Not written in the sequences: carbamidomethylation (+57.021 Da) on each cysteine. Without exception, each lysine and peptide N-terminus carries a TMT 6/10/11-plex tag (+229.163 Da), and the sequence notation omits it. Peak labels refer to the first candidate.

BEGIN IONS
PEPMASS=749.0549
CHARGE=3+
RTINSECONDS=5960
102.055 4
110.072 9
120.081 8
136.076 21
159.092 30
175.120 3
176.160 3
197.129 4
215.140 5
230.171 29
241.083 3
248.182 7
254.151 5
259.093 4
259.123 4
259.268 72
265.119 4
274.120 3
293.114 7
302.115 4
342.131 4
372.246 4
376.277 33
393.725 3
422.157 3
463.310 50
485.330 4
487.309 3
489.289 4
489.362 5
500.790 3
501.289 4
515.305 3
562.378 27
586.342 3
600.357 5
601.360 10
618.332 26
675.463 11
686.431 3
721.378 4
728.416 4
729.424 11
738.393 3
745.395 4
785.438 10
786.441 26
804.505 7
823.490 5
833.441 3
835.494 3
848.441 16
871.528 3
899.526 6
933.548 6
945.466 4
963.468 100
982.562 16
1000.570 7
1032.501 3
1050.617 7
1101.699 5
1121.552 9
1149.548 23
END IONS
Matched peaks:
| m/z | ion |
|---|---|
| 102.06 | imm. E |
| 136.08 | imm. Y |
| 159.09 | imm. W |
| 230.17 | tag ion |
| 241.08 | internal EE-H2O |
| 259.09 | internal EE |
| 265.12 | internal YE-CO |
| 274.12 | internal DW-CO |
| 293.11 | internal YE |
| 302.12 | internal DW |
| 376.28 | y1 |
| 422.16 | internal YEE |
| 463.31 | y2 |
| 489.29 | b3 |
| 562.38 | y3 |
| 618.33 | b4 |
| 675.46 | y4 |
| 804.51 | y5 |
| 848.44 | b6 |
| 933.55 | y6 |
| 945.47 | b7-H2O |
| 963.47 | b7 |
| 1121.55 | a8 |
| 1149.55 | b8 |
Peptide candidates:
- TSAEMVDWYEELVSK: 0.99
Modified residues: only the fixed ones
Molecular formula: C95[13C]8H159N19[15N]2O32S
Intensity explained: 59%
Bond coverage: 11 of 14
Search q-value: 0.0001
Protein match: Enolase (eno, P37869)
Protein positions: 266-280
Taxon: Bacillus subtilis

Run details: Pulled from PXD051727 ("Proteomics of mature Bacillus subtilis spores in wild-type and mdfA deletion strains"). Organism: Bacillus subtilis PY79. The sample: strain: PY79; material: mature spores; extract: high pH reversed-phase peptide fraction; fraction: 4. Enzymatic digestion was performed using trypsin. Note that the instrument was Orbitrap Fusion.